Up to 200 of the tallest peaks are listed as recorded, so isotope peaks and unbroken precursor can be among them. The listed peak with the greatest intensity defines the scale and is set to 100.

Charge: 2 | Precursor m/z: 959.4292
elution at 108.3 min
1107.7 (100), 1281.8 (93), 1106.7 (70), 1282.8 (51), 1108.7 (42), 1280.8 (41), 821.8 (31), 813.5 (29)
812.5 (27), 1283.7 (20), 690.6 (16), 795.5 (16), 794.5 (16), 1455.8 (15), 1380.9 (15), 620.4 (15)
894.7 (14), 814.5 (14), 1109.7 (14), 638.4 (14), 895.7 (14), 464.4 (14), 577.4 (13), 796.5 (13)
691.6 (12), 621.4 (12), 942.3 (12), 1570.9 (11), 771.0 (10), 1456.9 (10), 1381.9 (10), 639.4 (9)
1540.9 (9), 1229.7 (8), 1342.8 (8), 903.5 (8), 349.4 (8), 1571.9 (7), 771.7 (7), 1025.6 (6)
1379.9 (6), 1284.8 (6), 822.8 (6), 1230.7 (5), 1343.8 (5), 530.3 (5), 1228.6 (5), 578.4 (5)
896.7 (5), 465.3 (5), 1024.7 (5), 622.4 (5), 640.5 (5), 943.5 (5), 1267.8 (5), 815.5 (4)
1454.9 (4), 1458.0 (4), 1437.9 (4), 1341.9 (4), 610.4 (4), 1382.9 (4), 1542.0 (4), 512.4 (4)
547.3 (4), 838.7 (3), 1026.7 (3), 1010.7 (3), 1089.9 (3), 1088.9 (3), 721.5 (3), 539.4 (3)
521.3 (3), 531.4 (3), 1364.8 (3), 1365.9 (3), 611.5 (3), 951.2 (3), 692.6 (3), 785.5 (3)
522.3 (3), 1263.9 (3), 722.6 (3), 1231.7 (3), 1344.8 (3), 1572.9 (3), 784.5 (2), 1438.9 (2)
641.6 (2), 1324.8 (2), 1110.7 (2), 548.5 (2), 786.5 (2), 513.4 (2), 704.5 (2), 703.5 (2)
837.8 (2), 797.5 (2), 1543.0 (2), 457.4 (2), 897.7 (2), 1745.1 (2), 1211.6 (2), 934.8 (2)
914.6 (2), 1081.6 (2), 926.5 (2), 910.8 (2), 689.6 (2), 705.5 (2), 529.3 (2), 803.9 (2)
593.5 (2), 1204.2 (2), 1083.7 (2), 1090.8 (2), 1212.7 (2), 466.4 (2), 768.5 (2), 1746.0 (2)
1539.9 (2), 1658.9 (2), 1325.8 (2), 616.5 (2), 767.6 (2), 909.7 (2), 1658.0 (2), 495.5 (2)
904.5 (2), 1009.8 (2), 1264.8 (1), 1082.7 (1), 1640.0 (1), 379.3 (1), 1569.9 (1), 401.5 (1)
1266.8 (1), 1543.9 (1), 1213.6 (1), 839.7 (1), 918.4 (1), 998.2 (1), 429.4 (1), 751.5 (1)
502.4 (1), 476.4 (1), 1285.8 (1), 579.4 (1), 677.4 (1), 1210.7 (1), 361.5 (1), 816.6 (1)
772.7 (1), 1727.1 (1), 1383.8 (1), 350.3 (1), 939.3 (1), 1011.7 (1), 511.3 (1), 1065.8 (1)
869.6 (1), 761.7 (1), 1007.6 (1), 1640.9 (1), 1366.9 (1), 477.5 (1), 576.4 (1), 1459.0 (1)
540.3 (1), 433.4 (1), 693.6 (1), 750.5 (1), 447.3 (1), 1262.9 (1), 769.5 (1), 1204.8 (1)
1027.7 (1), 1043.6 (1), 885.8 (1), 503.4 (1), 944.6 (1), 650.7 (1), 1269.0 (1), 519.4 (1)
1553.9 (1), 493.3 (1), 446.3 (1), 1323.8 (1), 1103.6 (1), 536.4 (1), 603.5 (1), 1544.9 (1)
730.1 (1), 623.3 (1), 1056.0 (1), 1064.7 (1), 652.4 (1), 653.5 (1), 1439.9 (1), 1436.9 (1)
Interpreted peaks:
349.4  y3
464.4  y4
577.4  y5
690.6  y6
894.7  y8
1106.7  y10
1280.8  y11
1379.9  y12
539.4  b5
638.4  b6
812.5  b7
1024.7  b9
1228.6  b11
1454.9  b13
521.3  b5-18
620.4  b6-18
794.5  b7-18
610.4  a6
784.5  a7
350.3  y3 M+1
465.3  y4 M+1
540.3  b5 M+1
578.4  y5 M+1
Best candidate: GGYTC(+57.02)VC(+71.04)PDGFLLDSSR
Est. probability: 0.75
Next best: none
Precursor neutral mass: 1916.844 Da

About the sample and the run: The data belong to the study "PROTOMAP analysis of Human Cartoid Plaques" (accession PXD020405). In terms of species, the sample is from Homo sapiens. Recorded for this sample: material: carotid atherosclerotic plaque tissue; clinical group: carotid atherosclerosis; method: SDS-PAGE in-gel tryptic digest, label-free LC-MS/MS; fraction: gel band 2. Protease for the digest: trypsin. Fragmentation type: CID. Low-resolution MS/MS; allow 0.5 m/z on fragment masses.